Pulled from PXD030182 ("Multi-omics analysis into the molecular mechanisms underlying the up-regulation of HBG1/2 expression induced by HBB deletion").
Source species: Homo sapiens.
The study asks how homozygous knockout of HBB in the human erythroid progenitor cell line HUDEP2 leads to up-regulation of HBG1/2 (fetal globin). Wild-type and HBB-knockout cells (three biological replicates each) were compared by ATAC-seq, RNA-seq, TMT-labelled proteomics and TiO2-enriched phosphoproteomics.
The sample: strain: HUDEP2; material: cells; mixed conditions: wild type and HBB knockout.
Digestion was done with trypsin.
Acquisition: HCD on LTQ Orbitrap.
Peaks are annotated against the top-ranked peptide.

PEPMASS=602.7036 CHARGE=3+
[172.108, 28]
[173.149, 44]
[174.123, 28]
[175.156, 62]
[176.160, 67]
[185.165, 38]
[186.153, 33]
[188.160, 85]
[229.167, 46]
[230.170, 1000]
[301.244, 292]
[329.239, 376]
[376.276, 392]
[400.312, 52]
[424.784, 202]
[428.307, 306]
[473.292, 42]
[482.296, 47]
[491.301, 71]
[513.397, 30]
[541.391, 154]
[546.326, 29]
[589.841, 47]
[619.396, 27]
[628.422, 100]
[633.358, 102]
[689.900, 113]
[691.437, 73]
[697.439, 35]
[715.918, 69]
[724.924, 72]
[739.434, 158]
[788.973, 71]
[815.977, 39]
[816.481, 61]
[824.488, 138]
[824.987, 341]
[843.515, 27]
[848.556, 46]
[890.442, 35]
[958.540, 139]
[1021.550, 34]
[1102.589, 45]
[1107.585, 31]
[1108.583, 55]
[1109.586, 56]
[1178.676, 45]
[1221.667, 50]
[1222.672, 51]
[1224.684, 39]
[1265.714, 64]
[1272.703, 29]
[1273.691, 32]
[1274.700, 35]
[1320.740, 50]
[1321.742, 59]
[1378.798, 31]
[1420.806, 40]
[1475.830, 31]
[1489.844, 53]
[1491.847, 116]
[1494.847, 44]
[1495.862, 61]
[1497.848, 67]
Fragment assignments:
y_1 376.276
y_2 491.301
y_3 848.556
y_3++ 424.784
y_4++ 482.296
y_5++ 546.326
y_6 1178.676
y_6++ 589.841
y_7 1265.714
y_7++ 633.358
y_8 1378.798
y_8++ 689.900
y_9++ 739.434
b_1 329.239
b_2 428.307
b_3 541.391
b_4 628.422
b_6 843.515
b_7 958.540
b_9++ 715.918
y_2-H2O 473.292
b_5-H2O 697.439
a_1 301.244
a_2 400.312
a_3 513.397
whole tag 230.170
Candidates:
1. [TMT6plex]-VVLSSQDK[TMT6plex]DK[TMT6plex] (prob. 0.99)
Formula: C71[13C]12H143N16[15N]3O24
Precursor mass error: +1.3 ppm
Intensity explained: 64%
Bonds covered: 9 of 9
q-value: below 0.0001